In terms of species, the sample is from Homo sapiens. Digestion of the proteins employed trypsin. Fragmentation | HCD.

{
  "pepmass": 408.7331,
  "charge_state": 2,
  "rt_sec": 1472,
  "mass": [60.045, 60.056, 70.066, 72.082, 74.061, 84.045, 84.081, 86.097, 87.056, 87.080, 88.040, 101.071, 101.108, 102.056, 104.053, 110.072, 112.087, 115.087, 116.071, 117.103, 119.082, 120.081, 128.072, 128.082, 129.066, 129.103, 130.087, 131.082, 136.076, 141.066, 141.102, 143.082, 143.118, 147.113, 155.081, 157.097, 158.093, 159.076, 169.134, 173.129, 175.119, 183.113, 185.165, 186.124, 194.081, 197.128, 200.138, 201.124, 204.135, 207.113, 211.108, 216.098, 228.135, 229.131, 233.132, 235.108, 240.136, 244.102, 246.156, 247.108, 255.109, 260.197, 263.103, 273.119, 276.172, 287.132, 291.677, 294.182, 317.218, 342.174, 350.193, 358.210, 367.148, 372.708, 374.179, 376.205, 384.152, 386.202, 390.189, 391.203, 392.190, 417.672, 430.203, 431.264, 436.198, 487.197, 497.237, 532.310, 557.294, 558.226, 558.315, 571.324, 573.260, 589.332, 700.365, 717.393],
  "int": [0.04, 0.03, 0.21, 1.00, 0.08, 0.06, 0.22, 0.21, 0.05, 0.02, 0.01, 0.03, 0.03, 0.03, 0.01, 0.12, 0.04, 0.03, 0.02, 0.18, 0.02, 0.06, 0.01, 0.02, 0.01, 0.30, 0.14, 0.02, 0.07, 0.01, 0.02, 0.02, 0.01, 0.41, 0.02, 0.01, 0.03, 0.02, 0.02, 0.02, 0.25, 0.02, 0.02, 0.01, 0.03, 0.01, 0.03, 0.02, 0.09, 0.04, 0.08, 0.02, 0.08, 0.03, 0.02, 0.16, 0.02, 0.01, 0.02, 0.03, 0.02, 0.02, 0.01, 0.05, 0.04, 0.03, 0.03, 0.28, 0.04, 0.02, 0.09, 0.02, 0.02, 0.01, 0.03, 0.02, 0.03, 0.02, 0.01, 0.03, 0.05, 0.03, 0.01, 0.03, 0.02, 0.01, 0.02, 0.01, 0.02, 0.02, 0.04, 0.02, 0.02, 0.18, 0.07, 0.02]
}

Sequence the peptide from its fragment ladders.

The precursor at m/z 408.7331 with charge 2+ has a neutral mass of 815.452 Da.

For the y series, read from the C-terminus and start from water plus a proton (19.018):
y1 147.113: +128.095 = K
y2 204.135: +57.022 = G
y3 317.218: +113.083 = L/I
y4 431.264: +114.046 = N
y5 532.310: +101.046 = T
y6 589.332: +57.022 = G
y7 717.393: +128.061 = Q
The gap from the last y ion to the whole peptide (MH+) is 99.07, which corresponds to V

b-ion ladder, read starting at the N-terminus, from a single proton (1.007):
b2 228.135: +227.128 = a gap that fits A + R, or L/I + N, or Q + V (order open)
b4 386.202: +158.067 = a gap that fits A + S, or G + T (order open)

The match is the peptide VQGTNLGK. Its calculated mass is 815.450 Da. The masses do not tell L from I, so that choice is not read from the ladders.

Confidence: firm, 99%
Peak labels:
mz,ion
72.082,V immonium
74.061,T immonium
84.045,Q-17 immonium
84.081,K-17 immonium
86.097,L/I immonium
87.056,N immonium
101.071,Q immonium
101.108,K immonium
129.103,y1-18
130.087,y1-17
131.082,int. GT-28
141.066,int. GT-18
147.113,y1
159.076,int. GT
186.124,y2-18
200.138,a2
204.135,y2
211.108,b2-17
216.098,int. TN
228.135,b2
255.109,int. GTN-18
273.119,int. GTN
317.218,y3
350.193,y7-18^2
358.210,a4
386.202,b4
431.264,y4
532.310,y5
571.324,y6-18
589.332,y6
700.365,y7-17
717.393,y7